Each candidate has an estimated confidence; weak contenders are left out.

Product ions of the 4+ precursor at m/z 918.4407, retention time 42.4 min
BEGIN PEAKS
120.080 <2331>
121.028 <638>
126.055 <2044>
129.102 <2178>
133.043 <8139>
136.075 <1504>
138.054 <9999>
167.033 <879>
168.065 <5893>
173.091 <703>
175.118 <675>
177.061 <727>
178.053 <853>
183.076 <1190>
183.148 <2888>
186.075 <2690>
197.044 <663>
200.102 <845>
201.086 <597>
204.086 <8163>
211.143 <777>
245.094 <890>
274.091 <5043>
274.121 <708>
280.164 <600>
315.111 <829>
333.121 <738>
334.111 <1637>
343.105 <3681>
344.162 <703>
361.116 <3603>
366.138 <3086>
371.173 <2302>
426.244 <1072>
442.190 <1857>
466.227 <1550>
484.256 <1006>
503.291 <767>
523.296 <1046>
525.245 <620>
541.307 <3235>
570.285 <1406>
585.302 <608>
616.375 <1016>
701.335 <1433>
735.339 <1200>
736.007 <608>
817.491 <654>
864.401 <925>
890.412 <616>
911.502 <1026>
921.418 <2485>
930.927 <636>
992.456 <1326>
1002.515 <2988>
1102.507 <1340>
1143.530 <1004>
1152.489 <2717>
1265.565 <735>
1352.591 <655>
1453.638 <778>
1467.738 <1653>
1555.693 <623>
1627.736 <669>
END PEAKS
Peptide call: FASIRLPGC[Carbamidomethyl]PPGVDPM[Oxidation]VSFPVALSC[Carbamidomethyl]HC[Carbamidomethyl]GPC[Carbamidomethyl]QIK - tentative, 60% or other - tentative, 40%
Annotation: {"F immonium": 120.080, "y1-H2O": 129.102, "C(cam) immonium": 133.043, "y19³⁺": 735.339, "y24³⁺": 890.412, "y16²⁺": 930.927, "b9": 1002.515, "y19²⁺": 1102.507, "b14": 1467.738}

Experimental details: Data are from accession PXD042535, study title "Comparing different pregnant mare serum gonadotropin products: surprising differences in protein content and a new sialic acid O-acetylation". Sample: Equus caballus. Sample details: material: pregnant mare serum gonadotropin product; product: company B. Peptides were produced with trypsin as the protease. Instrument of acquisition: Q Exactive.